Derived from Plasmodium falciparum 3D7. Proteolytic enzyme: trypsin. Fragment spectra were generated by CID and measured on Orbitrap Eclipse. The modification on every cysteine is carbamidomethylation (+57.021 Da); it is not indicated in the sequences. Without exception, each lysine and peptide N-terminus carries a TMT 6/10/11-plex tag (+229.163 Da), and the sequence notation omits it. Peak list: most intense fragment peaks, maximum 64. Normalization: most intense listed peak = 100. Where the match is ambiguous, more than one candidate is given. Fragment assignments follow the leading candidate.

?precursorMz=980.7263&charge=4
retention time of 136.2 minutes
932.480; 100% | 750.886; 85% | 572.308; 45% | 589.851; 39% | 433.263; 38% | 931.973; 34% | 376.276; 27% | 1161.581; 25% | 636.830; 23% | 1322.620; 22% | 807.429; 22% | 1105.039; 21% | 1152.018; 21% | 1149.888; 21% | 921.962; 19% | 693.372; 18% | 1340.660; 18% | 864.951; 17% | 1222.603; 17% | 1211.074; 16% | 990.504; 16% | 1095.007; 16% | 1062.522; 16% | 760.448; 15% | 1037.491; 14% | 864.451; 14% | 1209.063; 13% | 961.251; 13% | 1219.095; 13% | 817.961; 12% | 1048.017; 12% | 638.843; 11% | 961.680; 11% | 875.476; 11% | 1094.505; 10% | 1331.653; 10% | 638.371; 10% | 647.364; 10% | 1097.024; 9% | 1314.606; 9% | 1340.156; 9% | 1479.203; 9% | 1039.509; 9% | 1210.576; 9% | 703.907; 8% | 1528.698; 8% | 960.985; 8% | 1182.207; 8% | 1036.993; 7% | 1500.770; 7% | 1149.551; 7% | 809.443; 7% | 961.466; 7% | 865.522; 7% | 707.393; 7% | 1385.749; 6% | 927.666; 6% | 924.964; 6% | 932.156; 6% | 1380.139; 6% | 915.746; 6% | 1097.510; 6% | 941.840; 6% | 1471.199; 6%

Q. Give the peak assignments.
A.
m/z 376.276: y1 +K
m/z 638.371: y3 +FD
m/z 638.843: y6(2+) +NKS(ph)
m/z 809.443: y9(2+) +IID
m/z 1039.509: y13(2+)
m/z 1097.024: y14(2+) +D
m/z 1210.576: y16(2+) +LN
m/z 865.522: b3 +KYD
m/z 433.263: b3(2+)
m/z 572.308: b5(2+) +YD
m/z 636.830: b6(2+) +E
m/z 1385.749: b7 +I
m/z 693.372: b7(2+)
m/z 1500.770: b8 +D
m/z 750.886: b8(2+)
m/z 807.429: b9(2+) +L
m/z 864.451: b10(2+) +N
m/z 921.962: b11(2+) +D
m/z 1036.993: b13(2+) +DD
m/z 1094.505: b14(2+) +D
m/z 1152.018: b15(2+) +D
m/z 1322.620: b18(2+) +IID
m/z 1182.207: b23(3+)
m/z 707.393: y4-H3PO4
m/z 589.851: y6-H3PO4(2+)
m/z 647.364: y7-H3PO4(2+)
m/z 703.907: y8-H3PO4(2+)
m/z 760.448: y9-H3PO4(2+)
m/z 817.961: y10-H3PO4(2+)
m/z 875.476: y11-H3PO4(2+)
m/z 990.504: y13-H3PO4(2+)
m/z 1048.017: y14-H3PO4(2+)
m/z 1105.039: y15-H3PO4(2+)
m/z 1161.581: y16-H3PO4(2+)
m/z 1219.095: y17-H3PO4(2+)
m/z 1340.156: y19-H3PO4(2+)
m/z 1380.139: y19-H2O(2+)
m/z 1479.203: y21-H3PO4(2+)
m/z 864.951: b10(2+) iso1
m/z 1037.491: b13(2+) iso1
m/z 1095.007: b14(2+) iso1
m/z 1211.074: y16(2+) iso1
m/z 1340.660: y19-H3PO4(2+) iso1

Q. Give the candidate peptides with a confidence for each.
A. KYDYDEIDLNDDDDDIIDNKS(ph)FDK
P(correct): 0.99